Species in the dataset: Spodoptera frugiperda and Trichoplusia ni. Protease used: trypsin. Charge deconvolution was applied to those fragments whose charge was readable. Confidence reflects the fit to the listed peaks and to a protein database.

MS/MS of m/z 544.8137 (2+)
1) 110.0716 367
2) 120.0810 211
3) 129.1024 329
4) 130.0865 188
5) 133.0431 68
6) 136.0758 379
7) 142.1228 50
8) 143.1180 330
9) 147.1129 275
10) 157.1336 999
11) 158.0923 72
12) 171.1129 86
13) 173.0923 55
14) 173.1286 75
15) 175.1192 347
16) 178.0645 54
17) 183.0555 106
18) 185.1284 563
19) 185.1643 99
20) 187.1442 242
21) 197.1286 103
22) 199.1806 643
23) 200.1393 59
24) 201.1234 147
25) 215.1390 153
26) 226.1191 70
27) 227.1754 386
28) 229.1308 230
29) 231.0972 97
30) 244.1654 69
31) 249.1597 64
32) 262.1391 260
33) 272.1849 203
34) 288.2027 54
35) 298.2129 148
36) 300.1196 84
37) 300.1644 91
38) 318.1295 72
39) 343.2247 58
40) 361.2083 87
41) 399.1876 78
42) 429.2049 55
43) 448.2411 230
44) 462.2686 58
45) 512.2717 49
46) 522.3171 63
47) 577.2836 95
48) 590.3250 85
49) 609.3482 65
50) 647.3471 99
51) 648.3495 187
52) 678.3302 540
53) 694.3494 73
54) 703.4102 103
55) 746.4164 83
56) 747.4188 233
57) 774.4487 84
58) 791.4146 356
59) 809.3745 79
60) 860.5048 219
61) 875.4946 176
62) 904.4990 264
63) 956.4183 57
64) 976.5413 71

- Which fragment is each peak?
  {"a2": 157.1336, "b2": 185.1284, "y6": 678.3302, "y7": 791.4146, "y1-H2O": 129.1024, "y1": 147.1129, "y8": 904.4990, "y2": 262.1391, "y4": 448.2411, "y1-NH3": 130.0865, "b3": 298.2129, "y5": 577.2836, "y3": 361.2083, "int TES-H2O": 300.1196, "int TES": 318.1295}

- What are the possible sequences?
  AIIITESVDK
Certainty: 99%

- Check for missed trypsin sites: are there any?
  No.

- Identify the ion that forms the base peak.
  You are looking at a2 at m/z 157.1336, which corresponds to the first 2 residues (AI), charge 1+, minus CO.

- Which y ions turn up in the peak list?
  y1, y2, y3, y4, y5, y6, y7 and y8.